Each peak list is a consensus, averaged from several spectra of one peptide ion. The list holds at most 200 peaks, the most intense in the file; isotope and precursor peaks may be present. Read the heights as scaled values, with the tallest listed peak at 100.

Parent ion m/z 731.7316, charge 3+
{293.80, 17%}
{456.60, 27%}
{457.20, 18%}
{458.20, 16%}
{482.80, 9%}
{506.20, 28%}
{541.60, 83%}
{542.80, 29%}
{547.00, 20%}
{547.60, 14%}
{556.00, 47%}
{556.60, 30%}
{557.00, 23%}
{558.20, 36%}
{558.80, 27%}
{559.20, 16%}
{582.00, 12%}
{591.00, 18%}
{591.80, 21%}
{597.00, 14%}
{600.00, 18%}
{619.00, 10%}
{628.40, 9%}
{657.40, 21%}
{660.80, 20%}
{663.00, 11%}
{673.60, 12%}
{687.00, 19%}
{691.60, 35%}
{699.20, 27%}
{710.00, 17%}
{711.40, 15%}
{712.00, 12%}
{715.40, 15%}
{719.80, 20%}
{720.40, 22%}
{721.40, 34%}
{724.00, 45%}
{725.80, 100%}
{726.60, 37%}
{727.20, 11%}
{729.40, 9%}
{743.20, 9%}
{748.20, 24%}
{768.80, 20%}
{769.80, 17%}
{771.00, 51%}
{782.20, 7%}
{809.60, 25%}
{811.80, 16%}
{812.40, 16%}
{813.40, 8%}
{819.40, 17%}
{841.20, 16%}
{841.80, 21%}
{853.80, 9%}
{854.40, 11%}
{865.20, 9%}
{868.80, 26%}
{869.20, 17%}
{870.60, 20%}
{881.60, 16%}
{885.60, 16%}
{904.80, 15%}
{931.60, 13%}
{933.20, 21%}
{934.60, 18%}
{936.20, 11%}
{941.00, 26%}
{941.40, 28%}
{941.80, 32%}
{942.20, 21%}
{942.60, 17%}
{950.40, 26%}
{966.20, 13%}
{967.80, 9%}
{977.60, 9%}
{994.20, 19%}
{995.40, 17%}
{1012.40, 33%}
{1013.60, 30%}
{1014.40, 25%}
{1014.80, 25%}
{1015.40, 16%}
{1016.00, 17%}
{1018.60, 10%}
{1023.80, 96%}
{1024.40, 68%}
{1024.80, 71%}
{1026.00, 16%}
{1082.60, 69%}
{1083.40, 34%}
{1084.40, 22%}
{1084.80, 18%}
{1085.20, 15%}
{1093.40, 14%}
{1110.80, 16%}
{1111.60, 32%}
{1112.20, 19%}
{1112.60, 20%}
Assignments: 457.20: y3, 558.20: y4, 657.40: y5, 1082.60: y9, 691.60: y12++, 841.20: y15++, 699.20: b7, 812.40: b8, 1012.40: b10, 1111.60: b11, 556.00: b11++, 768.80: b15++, 950.40: b18++, 1024.40: b19++, 725.80: precursor-H2O+++, 813.40: b8 13C, 1083.40: y9 13C
Possible peptides:
- EALAQSVLAEVPSQLVTYFK | 0.99
Modified residues: none | Theoretical neutral mass: 2192.1729 Da | Bond coverage: 10 of 19 | Order not fixed by the main ion series: E1-Q5, S6-V7, A9-E10, P12-L15

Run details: The sample was prepared from Danio rerio. Fragment ions were generated by CID. MS2 resolution: low (0.5 m/z tolerance).